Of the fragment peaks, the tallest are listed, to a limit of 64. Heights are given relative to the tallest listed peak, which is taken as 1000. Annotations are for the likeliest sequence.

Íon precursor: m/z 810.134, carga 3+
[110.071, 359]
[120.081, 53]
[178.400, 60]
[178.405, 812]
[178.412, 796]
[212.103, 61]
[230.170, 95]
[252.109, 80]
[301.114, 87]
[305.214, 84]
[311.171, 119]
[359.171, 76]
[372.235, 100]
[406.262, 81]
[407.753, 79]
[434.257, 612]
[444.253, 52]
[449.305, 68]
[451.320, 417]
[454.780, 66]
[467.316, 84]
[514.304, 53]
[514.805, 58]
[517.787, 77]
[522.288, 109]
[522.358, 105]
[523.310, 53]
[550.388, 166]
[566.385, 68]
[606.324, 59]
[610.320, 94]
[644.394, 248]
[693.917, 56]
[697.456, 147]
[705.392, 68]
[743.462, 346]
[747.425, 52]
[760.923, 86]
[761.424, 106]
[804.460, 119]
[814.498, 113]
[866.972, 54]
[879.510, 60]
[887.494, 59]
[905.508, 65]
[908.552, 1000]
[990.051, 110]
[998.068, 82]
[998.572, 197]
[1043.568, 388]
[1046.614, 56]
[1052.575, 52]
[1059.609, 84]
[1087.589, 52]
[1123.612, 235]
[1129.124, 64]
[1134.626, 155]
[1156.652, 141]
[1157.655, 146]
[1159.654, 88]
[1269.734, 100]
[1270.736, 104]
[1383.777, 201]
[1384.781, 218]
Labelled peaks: 110.071 -> imm(H) | 120.081 -> imm(F) | 212.103 -> int(PN) | 252.109 -> int(NH) | 301.114 -> int(AND) | 305.214 -> tag ion | 359.171 -> int(PNF) | 406.262 -> a1 | 434.257 -> b1 | 451.320 -> y1 | 454.780 -> y5²⁺ | 523.310 -> y6²⁺ | 550.388 -> y2 | 610.320 -> int(PLVAND) | 644.394 -> b3 | 697.456 -> y3 | 743.462 -> b4 | 760.923 -> b11²⁺ | 761.424 -> b11²⁺ 13C | 804.460 -> precursor-NH3³⁺ | 814.498 -> b5 | 908.552 -> y5 | 998.068 -> y15²⁺ | 1043.568 -> b7 | 1156.652 -> b8 | 1157.655 -> b8 13C | 1159.654 -> y7 | 1269.734 -> b9 | 1270.736 -> b9 13C | 1383.777 -> b10 | 1384.781 -> b10 13C
Proposed peptide: (tmtpro)-EPLVANDILNHPNFVK(tmtpro)
How sure: 99%
Monoisotopic mass: 2427.3771 Da | Share of listed intensity explained: 58% | Backbone bonds with an ion: 12 of 15 | From protein: VWFA and cache domain-containing protein 1 (CACHD1, Q5VU97) | Location: 871-886 | Protein's organism: Homo sapiens | Order taken from the database: P2-L3, N6-D7, P12-N13

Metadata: In terms of species, the sample is from Homo sapiens. The sample: strain: HCT116; material: cell lysate; extract: soluble fraction after 48-58 °C heat gradient; multiplexed treatments: water control, O-acetyl-ADP-ribose, ADP-ribose, nicotinamide, NAD, AMP (1 mM each). Enzyme used for proteolysis: trypsin. Measured on Orbitrap Fusion Lumos (HCD).